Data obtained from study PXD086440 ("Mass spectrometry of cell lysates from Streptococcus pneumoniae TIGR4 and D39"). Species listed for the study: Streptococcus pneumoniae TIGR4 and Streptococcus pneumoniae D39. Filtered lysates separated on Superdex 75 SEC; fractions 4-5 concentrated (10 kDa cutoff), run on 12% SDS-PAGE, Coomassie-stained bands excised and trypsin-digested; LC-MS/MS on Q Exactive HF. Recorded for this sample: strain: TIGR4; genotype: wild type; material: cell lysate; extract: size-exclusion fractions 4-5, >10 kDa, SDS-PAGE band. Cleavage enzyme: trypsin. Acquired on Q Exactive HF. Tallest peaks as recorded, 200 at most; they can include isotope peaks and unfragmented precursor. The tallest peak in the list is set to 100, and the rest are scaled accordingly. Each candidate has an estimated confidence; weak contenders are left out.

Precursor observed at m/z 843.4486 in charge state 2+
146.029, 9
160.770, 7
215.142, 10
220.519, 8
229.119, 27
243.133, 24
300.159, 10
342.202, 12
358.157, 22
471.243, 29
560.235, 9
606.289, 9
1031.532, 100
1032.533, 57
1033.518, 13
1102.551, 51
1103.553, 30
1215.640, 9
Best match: IDIEIAPQSIC[+57.0215]TIGR (confidence 90%)
Precursor mass error: +0.5 ppm
Share of listed intensity explained: 83%
Bonds covered: 5 of 14
Protein match: Glycosyl transferase, group 1 family protein (SPD_1200, A0A0H2ZP56)
Protein positions: 191-205
Taxon: Streptococcus pneumoniae
Residues the ladder does not order: I1-D2, P7-R15
Peaks accounted for: b2 = 229.119, internal-IE = 243.133, b3 = 342.202, internal-DIE = 358.157, b4 = 471.243, y9 = 1031.532, y9 isotope = 1032.533, y10 = 1102.551, y10 isotope = 1103.553, y11 = 1215.640